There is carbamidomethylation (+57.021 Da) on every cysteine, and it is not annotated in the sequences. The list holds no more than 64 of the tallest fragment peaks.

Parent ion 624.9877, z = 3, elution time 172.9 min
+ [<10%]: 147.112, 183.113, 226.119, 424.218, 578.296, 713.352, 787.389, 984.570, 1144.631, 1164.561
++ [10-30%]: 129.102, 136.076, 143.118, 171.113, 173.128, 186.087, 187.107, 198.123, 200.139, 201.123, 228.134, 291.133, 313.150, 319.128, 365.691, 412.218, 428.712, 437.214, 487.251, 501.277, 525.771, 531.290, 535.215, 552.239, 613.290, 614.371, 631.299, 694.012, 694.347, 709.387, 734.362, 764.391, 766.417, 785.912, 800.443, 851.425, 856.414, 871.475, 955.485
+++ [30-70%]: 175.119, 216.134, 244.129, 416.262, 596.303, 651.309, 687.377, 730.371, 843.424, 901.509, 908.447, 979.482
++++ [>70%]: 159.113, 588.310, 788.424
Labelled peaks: 175.119 is y1; 437.214 is y3; 552.239 is y4; 651.309 is y5; 764.391 is y6; 851.425 is y7; 908.447 is y8; 979.482 is y9; 1164.561 is y11; 228.134 is b2; 596.303 is b6; 709.387 is b7; 535.215 is y4-17; 424.218 is b4-18; 578.296 is b6-18; 200.139 is a2
Rank 1: QVVDPGIGQAGSLVDFDR
Confidence in the match: 99%
Modifications: none | Calculated mass: 1871.9377 Da | Precursor mass error: +1.9 ppm | Cleavages seen: 11 of 17 | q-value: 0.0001 | Measured neutral mass: 1871.941 Da

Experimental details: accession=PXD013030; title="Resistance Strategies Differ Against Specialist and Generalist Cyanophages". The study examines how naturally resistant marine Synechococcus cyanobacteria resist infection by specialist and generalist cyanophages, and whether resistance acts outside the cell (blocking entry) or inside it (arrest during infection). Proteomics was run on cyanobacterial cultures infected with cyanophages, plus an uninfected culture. Sample details: organism: Synechococcus; treatment: uninfected. Cleaved with trypsin. Which instrument and fragmentation? Q Exactive and HCD.